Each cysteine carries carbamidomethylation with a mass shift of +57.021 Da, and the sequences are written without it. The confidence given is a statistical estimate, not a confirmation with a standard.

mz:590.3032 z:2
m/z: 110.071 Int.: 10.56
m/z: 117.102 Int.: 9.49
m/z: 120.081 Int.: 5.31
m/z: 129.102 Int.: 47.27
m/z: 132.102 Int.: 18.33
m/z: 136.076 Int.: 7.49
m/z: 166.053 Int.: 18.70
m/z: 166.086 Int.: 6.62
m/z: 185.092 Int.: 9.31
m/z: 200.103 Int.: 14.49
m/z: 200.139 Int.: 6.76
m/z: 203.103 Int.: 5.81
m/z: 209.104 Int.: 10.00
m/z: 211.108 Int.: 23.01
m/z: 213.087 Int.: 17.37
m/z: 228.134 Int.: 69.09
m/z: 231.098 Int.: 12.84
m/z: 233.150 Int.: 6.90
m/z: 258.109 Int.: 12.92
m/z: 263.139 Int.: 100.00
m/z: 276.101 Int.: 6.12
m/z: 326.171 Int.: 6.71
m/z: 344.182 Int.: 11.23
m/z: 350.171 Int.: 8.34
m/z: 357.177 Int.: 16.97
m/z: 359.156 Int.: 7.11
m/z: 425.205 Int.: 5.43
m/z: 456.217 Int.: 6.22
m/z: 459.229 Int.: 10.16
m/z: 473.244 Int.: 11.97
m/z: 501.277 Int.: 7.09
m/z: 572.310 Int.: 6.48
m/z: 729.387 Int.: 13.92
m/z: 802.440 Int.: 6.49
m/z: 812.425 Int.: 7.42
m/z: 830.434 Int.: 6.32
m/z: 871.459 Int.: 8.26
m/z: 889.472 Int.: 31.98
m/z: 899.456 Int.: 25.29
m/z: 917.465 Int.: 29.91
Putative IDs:
1. SRKEVETSPF (prob. 99%)
Error: -1.1 ppm | Explained intensity: 39% | Backbone bonds with an ion: 5 of 9 | Protein: Endoplasmin homolog (enpl-1, Q22235) | Protein positions: 522-531 | Neutral mass: 1178.592 Da | Residues the ladder does not order: S1-E4, V5-E6
What each peak is:
immonium F: 120.08
y1+: 166.09
y2+: 263.14
y3+: 350.17
b4+: 501.28
b6+: 729.39
a7+: 802.44
b7-H2O+: 812.43
b7+: 830.43
a8+: 889.47
b8-H2O+: 899.46
b8+: 917.47

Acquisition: The biological material was derived from Caenorhabditis elegans. Experimental condition: strain: syp-4::ha(ie29); gfp::cosa-1(meIs8); genotype: HA-tagged SYP-4, GFP-tagged COSA-1; material: meiotic nuclei from germline; time: young adult (48 hours after L1); medium: peptone-enriched nematode growth medium with E. coli OP50; treatment: bait: anti-HA antibody (SYP-4::HA); extract: anti-HA immunoprecipitation, in-gel digestion. The enzyme used for digestion was chymotrypsin.